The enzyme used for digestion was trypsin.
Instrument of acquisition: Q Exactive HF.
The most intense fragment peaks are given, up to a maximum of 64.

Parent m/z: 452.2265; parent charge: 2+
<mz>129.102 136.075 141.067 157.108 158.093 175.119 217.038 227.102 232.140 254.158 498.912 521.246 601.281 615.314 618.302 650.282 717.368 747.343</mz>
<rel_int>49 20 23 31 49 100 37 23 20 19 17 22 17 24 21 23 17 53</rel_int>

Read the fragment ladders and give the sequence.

Neutral mass 902.438 Da (precursor m/z 452.2265, 2+).

The y ions, taken from the C-terminus, build up from water plus a proton (19.018):
y1 175.119: +156.101 = R
y ion 521.246: +346.127 = a mass that would fit C(+57.02) + W
y ion 650.282: +129.036 = E
y ion 747.343: +97.061 = P
Remaining mass between the last y ion and MH+: 156.10 = R

b series, read from the N-terminus, starting from a proton (1.007):
b2 254.158: +253.151 = a mass that would fit P + R
b ion 601.281: +347.123 = a gap, left open
From the final b ion to the full peptide (MH+, water subtracted): 284.15 = a mass that would fit Q + R

Given the precursor mass, the b ion at 601.281 and the y ion at 521.246 break bonds that are 218.07 apart: a mass that would fit A + M(+15.99), or M + S
Given the precursor mass, the b ion at 601.281 and the y ion at 175.119 break bonds that are 128.05 apart: Q

Partial sequence: RPE[218.07 Da]QR.

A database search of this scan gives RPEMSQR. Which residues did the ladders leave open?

218.07: MS, 218.073 by calculation
The peptide's calculated mass is 902.439 Da.

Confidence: confident
What each peak is: y1 +R 175.119; y4 +MSQ 521.246; y5 +E 650.282; y6 +P 747.343; b2 +RP 254.158; b5 +EMS 601.281; y1-H2O 157.108; y1-NH3 158.093; int(PE) 227.102